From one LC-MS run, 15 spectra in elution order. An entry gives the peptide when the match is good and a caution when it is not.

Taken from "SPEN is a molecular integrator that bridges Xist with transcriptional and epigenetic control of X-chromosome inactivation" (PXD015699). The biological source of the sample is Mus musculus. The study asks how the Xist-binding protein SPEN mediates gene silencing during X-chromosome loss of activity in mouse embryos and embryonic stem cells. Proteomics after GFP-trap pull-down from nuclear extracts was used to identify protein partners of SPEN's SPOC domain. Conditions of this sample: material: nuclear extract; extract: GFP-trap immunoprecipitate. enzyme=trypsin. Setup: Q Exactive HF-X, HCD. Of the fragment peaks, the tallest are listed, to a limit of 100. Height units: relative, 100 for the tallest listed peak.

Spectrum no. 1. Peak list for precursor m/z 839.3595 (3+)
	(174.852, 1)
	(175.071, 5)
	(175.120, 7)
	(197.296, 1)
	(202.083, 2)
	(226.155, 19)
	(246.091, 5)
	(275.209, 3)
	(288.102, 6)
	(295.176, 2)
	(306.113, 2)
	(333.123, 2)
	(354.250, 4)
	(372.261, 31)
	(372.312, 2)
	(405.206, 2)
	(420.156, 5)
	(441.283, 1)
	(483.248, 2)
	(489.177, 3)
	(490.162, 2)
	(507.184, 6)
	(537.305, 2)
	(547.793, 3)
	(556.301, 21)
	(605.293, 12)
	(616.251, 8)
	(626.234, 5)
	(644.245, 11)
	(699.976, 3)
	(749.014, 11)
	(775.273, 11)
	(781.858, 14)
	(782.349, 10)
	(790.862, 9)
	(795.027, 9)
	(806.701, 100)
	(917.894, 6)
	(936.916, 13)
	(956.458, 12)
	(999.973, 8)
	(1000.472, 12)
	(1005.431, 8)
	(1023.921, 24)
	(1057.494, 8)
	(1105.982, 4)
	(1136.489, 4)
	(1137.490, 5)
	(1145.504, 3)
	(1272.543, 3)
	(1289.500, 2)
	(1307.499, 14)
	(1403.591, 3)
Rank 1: unassigned

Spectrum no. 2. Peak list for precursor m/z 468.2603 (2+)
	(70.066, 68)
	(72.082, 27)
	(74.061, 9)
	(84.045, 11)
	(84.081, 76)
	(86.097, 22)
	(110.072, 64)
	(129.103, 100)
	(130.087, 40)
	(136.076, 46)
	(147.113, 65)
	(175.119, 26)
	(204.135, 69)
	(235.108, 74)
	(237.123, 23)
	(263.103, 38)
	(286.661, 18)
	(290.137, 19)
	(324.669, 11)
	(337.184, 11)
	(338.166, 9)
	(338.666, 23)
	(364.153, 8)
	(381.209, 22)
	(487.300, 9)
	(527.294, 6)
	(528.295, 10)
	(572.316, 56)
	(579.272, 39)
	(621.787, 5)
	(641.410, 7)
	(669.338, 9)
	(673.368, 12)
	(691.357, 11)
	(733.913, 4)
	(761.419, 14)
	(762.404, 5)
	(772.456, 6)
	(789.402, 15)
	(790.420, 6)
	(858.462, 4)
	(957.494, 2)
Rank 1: YMRQPIK (likely, 80%); other (long shot, 20%)
Fragment matches: immonium P = 70.066, immonium Q-NH3 = 84.045, immonium K-NH3 = 84.081, immonium L/I = 86.097, y1-H2O = 129.103, y1-NH3 = 130.087, immonium Y = 136.076, y1 = 147.113, b4²⁺ = 290.137, b5²⁺ = 338.666, b4 = 579.272, y5 = 641.410, a6 = 761.419, y6 = 772.456, b6 = 789.402

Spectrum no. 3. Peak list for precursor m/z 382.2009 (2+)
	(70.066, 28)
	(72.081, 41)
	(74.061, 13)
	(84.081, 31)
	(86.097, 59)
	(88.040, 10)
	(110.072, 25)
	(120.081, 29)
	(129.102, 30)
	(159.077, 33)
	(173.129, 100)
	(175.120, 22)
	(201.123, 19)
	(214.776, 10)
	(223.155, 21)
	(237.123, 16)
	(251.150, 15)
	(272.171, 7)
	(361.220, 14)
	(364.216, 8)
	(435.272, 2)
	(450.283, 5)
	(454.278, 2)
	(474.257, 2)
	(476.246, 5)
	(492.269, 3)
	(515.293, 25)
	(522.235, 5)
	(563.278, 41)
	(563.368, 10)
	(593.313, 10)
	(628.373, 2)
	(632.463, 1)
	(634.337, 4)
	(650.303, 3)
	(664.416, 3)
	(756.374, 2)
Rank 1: SLSDVSR (toss-up, 60%); other (toss-up, 40%)
Fragment matches: immonium V = 72.081, immonium L/I = 86.097, immonium D = 88.040, a2 = 173.129, y1 = 175.120, b2 = 201.123, y3 = 361.220, y4 = 476.246, y5 = 563.278

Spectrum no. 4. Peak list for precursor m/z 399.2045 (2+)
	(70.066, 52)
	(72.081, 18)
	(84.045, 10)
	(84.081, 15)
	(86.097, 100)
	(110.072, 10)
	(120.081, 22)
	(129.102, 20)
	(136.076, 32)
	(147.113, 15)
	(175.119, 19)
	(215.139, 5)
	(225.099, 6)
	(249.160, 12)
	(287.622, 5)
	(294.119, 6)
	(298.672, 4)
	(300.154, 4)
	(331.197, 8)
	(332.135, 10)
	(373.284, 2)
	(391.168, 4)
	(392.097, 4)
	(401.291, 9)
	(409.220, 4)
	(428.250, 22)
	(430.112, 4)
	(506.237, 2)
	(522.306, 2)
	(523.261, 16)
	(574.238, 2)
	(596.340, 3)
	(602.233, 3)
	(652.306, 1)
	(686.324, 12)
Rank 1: unidentified

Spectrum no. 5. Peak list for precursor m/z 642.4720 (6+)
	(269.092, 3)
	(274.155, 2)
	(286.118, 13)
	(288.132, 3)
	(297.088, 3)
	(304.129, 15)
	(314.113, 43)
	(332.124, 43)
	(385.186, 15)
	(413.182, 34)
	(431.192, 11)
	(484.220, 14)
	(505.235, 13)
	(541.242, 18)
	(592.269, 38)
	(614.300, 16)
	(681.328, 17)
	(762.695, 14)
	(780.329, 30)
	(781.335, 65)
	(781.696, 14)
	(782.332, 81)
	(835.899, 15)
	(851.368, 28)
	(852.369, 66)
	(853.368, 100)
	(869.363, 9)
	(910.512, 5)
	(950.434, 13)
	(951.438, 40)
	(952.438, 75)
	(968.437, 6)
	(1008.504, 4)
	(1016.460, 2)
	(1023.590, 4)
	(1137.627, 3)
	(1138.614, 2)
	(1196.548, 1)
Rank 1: no reliable match

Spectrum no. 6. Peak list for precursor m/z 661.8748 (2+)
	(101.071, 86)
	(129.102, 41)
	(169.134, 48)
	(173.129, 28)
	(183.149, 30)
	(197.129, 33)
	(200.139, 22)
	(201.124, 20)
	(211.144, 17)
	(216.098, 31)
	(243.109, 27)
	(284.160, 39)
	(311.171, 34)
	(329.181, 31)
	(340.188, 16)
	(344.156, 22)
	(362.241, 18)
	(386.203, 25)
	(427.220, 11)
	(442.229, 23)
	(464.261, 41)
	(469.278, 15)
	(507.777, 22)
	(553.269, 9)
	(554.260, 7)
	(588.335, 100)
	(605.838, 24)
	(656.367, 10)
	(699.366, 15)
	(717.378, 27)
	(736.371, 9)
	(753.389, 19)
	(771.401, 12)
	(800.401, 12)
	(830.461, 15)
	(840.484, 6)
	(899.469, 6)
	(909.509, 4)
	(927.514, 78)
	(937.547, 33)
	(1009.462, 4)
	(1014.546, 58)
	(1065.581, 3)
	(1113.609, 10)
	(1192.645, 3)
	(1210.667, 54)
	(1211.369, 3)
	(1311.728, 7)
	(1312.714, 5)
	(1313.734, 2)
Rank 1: no confident match

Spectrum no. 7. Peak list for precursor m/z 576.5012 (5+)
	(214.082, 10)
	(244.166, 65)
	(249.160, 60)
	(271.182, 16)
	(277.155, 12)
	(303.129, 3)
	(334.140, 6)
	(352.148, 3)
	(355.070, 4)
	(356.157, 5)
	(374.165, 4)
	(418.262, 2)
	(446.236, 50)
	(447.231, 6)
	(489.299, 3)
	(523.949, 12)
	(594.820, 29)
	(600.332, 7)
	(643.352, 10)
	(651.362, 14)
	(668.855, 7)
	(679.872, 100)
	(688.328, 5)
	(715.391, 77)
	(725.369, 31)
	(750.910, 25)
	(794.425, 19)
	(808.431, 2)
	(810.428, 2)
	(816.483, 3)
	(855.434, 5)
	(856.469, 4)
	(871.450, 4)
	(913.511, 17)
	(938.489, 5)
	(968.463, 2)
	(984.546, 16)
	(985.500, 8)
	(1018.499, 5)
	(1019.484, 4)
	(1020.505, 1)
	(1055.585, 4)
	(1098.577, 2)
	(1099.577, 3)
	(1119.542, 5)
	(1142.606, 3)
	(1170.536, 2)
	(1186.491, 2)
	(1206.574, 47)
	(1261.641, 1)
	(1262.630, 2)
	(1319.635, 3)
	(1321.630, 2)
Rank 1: no peptide assigned

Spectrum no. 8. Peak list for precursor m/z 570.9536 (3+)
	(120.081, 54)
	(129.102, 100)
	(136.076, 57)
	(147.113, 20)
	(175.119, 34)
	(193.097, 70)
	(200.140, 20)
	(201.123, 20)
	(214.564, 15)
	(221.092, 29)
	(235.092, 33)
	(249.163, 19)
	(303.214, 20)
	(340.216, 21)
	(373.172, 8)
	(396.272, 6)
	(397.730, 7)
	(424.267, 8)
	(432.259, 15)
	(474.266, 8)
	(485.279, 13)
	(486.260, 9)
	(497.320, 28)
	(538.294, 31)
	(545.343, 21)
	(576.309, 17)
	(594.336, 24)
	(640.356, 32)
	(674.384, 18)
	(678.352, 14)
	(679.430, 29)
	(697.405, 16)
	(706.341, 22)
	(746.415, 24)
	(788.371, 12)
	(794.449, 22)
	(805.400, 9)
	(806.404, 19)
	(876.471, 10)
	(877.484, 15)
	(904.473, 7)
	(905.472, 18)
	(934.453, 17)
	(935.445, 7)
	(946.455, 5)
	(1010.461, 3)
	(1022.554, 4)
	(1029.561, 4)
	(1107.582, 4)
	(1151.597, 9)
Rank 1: unidentified

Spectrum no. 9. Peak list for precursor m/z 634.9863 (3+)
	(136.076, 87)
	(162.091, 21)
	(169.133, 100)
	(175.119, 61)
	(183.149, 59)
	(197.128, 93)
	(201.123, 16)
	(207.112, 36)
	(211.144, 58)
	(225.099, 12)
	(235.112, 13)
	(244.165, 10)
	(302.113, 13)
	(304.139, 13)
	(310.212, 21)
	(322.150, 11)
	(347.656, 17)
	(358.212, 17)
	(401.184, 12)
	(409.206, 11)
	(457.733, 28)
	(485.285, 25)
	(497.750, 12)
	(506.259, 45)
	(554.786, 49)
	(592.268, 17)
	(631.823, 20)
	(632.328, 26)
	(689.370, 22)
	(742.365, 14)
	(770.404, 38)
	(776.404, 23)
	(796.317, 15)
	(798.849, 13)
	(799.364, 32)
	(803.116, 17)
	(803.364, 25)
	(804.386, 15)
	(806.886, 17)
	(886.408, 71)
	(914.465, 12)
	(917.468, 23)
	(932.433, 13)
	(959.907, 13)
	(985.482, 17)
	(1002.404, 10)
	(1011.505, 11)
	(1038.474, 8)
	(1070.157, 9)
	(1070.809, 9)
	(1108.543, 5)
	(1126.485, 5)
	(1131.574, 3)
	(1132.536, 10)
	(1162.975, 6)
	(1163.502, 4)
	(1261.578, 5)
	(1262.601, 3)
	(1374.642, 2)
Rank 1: no reliable match

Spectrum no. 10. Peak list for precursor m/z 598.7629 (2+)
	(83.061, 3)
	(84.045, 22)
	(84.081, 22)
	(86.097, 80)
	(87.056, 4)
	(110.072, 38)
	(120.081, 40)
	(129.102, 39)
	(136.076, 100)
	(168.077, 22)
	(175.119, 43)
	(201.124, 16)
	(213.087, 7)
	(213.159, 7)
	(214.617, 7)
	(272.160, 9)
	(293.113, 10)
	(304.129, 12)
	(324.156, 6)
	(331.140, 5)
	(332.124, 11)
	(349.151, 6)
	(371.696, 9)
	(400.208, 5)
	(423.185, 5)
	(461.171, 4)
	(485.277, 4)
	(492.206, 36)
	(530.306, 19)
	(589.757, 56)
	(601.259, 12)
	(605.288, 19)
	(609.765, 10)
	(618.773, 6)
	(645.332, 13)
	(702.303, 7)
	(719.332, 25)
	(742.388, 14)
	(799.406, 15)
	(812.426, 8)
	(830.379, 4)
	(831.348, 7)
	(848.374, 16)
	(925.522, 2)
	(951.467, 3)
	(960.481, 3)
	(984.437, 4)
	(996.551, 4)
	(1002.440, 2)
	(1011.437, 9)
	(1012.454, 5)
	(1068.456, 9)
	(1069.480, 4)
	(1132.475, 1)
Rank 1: unknown

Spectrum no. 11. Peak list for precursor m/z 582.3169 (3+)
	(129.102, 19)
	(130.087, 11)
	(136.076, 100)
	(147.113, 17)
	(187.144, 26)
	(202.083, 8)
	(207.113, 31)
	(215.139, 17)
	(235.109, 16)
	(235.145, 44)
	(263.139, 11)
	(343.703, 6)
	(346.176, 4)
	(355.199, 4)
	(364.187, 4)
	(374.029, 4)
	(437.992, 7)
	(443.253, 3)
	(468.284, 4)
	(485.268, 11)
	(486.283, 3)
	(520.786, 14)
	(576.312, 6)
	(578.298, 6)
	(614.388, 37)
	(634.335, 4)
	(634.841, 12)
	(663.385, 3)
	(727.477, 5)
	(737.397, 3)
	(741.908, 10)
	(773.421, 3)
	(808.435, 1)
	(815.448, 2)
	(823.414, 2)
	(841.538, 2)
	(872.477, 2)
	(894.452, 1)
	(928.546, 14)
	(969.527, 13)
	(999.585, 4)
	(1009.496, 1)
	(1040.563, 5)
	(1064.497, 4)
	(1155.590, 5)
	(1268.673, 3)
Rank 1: KNDEMKAMDVLPILK (toss-up, 45%); other (toss-up, 55%)
Fragment matches: y1-H2O = 129.102, y1-NH3 = 130.087, y1 = 147.113, y3²⁺ = 187.144, b4-H2O²⁺ = 235.109, precursor-H2O³⁺ = 576.312, y8 = 928.546, y9 = 999.585

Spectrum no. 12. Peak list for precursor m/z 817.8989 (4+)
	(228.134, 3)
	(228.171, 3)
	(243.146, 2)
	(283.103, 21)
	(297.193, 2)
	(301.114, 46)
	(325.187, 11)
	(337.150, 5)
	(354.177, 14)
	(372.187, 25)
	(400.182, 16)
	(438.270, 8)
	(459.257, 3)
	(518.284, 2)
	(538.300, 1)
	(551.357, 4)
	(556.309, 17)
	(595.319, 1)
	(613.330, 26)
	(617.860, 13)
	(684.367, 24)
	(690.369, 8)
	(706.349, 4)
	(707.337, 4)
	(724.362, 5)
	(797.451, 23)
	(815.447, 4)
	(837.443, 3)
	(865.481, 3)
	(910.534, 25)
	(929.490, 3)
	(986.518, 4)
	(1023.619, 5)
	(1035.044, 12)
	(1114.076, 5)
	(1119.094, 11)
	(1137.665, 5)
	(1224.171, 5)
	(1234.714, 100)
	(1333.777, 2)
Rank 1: not identified

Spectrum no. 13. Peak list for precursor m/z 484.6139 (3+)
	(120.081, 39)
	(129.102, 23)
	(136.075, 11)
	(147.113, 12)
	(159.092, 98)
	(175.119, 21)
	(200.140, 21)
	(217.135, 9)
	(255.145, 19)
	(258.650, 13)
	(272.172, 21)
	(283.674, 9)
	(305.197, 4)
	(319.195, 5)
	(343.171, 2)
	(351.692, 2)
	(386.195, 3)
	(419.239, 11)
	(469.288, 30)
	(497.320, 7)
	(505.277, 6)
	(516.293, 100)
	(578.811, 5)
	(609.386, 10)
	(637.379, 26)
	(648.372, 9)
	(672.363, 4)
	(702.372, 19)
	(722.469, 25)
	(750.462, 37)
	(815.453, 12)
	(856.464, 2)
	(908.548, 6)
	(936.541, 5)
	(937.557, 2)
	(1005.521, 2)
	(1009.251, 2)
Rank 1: unassigned

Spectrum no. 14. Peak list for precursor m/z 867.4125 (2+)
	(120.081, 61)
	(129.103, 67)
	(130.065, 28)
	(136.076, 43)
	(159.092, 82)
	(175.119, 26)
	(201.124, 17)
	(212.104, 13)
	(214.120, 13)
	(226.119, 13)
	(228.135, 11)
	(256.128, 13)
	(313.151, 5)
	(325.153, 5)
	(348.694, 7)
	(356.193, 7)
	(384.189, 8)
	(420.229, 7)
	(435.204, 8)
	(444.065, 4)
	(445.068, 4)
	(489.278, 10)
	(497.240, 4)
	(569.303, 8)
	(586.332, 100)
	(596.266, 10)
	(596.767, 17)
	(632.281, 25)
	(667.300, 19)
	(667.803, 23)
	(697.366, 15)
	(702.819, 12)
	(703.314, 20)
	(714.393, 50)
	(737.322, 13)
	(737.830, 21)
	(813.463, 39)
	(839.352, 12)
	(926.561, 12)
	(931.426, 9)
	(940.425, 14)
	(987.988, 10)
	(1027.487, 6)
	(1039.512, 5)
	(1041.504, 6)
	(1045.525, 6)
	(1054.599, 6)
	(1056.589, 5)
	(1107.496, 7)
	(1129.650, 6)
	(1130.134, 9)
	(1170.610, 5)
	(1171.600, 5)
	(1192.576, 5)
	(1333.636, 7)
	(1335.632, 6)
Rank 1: unknown

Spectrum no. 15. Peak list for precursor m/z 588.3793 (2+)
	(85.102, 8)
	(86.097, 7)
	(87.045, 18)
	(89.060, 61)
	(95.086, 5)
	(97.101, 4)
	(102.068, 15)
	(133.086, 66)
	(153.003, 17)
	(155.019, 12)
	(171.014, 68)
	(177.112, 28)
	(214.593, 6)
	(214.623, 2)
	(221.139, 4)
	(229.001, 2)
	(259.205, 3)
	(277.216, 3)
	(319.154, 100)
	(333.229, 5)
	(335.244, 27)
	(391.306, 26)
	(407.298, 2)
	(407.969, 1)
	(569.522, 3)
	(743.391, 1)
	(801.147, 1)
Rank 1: none found